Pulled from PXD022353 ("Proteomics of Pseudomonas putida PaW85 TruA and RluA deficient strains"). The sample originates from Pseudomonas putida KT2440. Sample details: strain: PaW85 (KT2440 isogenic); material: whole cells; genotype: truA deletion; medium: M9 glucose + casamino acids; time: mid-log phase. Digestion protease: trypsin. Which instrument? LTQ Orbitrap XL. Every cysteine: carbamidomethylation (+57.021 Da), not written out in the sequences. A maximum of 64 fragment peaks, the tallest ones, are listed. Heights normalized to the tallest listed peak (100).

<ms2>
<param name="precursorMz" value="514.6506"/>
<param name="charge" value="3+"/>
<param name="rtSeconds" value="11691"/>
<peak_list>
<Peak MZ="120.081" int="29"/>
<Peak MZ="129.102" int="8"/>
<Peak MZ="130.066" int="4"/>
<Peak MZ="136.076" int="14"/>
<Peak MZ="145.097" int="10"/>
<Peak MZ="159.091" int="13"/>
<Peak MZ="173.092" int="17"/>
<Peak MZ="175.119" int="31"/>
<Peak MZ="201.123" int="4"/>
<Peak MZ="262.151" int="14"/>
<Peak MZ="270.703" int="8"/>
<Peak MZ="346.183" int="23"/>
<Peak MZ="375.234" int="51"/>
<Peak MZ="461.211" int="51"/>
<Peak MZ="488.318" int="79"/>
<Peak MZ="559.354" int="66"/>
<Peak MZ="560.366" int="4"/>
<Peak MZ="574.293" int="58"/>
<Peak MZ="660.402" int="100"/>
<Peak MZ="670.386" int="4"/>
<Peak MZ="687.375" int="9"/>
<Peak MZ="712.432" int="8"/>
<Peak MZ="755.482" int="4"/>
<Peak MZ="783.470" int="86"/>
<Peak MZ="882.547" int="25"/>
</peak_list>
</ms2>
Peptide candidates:
* ILRVETAVTALLSR, probability 99%
Chemical formula: C68H124N20O20
Calculated mass: 1540.9301 Da
Bond coverage: 8 of 13
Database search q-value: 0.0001
Protein match: Ribosomal RNA small subunit methyltransferase E (PP_5019, Q88D10)
Organism: Pseudomonas putida
Neutral mass: 1540.930 Da
What each peak is: 145.097: internal-TA-CO; 173.092: internal-TA; 175.119: y1; 201.123: internal-VT; 262.151: y2; 375.234: y3; 488.318: y4; 559.354: y5; 660.402: y6; 712.432: b6; 783.470: b7
Likely interfering peptide: MLQEAVDALLDNGR (3+), giving 346.183: y3; 461.211: y4; 574.293: y5; 687.375: y6